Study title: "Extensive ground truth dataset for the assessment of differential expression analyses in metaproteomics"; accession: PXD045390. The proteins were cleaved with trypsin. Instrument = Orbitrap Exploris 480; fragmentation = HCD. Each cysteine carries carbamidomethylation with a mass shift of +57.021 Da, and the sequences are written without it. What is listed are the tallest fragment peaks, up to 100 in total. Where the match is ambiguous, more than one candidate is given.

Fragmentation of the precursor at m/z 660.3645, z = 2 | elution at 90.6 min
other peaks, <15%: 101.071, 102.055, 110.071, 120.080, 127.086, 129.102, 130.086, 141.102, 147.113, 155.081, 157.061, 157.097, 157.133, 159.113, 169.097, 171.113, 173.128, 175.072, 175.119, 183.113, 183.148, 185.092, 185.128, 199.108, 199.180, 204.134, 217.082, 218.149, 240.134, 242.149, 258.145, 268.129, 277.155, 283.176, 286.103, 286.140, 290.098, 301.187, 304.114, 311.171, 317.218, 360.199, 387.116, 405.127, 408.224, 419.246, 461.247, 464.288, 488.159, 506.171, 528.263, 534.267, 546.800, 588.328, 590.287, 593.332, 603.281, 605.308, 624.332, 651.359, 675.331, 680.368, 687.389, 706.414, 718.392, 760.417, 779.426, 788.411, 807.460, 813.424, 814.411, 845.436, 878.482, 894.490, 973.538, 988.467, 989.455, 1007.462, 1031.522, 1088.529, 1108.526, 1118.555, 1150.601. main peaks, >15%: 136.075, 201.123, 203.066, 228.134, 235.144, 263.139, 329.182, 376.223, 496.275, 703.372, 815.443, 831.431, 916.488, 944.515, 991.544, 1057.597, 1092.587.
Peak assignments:
y1 +K 147.113
y2 +G 204.134
y3 +I 317.218
y4 +F 464.288
y5 +E 593.332
y6 +L 706.414
y7 +T 807.460
y8 +S 894.490
y9 +P 991.544
y9(2+) 496.275
y10 +T 1092.587
y10(2+) 546.800
b3 +AGV 228.134
b4 +T 329.182
y1-18 129.102
y1-17 130.086
y9-18 973.538
b4-18 311.171
b5-18 408.224
a2 101.071
a4 301.187
prec-18(2+) 651.359
internal GVT-18 240.134
internal GVT 258.145
internal TPS-18 268.129
internal TPS 286.140
internal PSTLE 528.263
internal PSTLEF 675.331
imm(E) 102.055
imm(F) 120.080
First choice: AGVTPSTLEFIGK
Confidence: 0.99
Modified residues: none | Chemical formula: C60H98N14O19 | Monoisotopic mass: 1318.7133 Da | Matched intensity: 36% | Cleavages seen: 10 of 12 | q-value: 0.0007 | Measured neutral mass: 1318.714 Da | Residues whose order the peaks leave open: A1-V3
Looks chimeric with: SDSDTPLADMIR/2 at m/z 660.81, with y1 175.119, b2 203.066, b3 290.098, b4 405.127, y3 419.246, b5 506.171, y4 534.267, y5 605.308, y6 718.392, y7 815.443, y8 916.488, y9 1031.522, y10 1118.555